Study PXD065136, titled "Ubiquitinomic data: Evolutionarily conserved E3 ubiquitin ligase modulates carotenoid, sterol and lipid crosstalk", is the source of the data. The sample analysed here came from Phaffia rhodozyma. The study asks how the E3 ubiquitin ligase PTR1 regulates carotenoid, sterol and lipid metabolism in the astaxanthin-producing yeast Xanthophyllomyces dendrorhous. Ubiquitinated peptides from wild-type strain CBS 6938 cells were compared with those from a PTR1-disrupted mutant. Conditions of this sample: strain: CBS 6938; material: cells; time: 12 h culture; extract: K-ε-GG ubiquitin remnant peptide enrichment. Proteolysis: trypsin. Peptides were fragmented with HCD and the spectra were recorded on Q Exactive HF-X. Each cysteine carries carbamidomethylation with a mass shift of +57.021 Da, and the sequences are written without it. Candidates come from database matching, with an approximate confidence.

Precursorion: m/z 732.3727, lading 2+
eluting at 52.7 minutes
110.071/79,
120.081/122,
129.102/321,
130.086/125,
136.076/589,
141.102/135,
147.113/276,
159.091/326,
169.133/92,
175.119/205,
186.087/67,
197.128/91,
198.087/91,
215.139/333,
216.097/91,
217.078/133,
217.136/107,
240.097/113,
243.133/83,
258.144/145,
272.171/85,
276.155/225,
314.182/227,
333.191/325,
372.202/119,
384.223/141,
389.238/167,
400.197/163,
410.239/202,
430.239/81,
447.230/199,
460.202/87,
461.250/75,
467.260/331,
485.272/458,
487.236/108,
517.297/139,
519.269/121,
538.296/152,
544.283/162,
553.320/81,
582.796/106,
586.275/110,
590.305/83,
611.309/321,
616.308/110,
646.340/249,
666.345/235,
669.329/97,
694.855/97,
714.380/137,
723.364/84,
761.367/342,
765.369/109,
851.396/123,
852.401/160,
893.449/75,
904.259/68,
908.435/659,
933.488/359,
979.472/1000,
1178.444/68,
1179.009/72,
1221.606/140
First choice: ELK[+114.0429]AFDEQLEK [0.99]
Modified residues: a diglycine remnant of ubiquitin on K3
Error: +0.3 ppm
Cleavages seen: 9 of 10
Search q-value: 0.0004
From protein: Tpt-domain-containing protein (A0A0F7STA0)
Organism: Phaffia rhodozyma
Stretches of unproven order: E1-L2
Peak identities: 147.113 = y1 | 276.155 = y2 | 389.238 = y3 | 517.297 = y4 | 646.340 = y5 | 761.367 = y6 | 908.435 = y7 | 979.472 = y8 | 1221.606 = y9 | 611.309 = y9++ | 243.133 = b2 | 485.272 = b3 | 129.102 = y1-H2O | 130.086 = y1-NH3 | 258.144 = y2-H2O | 467.260 = b3-H2O | 538.296 = b4-H2O | 215.139 = a2 | 723.364 = prec-H2O++ | 314.182 = internal-K[+114.0429]A | 461.250 = internal-K[+114.0429]AF | 120.081 = Imm-F